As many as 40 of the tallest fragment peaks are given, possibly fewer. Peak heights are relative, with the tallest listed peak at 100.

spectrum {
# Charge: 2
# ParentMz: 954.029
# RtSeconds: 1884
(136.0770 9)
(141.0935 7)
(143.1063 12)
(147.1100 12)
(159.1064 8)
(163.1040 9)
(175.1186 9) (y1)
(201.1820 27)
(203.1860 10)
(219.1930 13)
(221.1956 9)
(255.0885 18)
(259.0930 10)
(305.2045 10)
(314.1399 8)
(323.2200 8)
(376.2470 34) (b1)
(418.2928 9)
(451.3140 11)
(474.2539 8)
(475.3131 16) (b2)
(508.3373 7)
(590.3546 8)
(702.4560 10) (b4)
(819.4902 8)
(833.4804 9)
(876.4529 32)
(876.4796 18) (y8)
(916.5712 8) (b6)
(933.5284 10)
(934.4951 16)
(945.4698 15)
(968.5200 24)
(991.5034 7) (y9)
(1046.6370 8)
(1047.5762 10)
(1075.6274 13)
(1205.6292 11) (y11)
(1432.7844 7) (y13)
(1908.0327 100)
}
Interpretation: (+304.21)-AVNITIN(+0.98)SIGTELTR - 85%
Modifications: an iTRAQ 8-plex tag on the N-terminus and deamidation on N7
Matched intensity: 21%
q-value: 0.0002
Protein: V-type proton ATPase subunit (Ahy_A04g017692, A0A444ZQB2)
Protein's organism: Arachis hypogaea
Measured neutral mass: 1906.043 Da
Order taken from the database: N3-I4, T5-I6, S8-T14

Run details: Sample: Arachis hypogaea. The sample: run type: fraction series; material: shell; extract: high-pH reversed-phase peptide fraction; itraq channels: mixed treatment conditions. Protein cleavage by trypsin. Instrument of acquisition: TripleTOF 5600.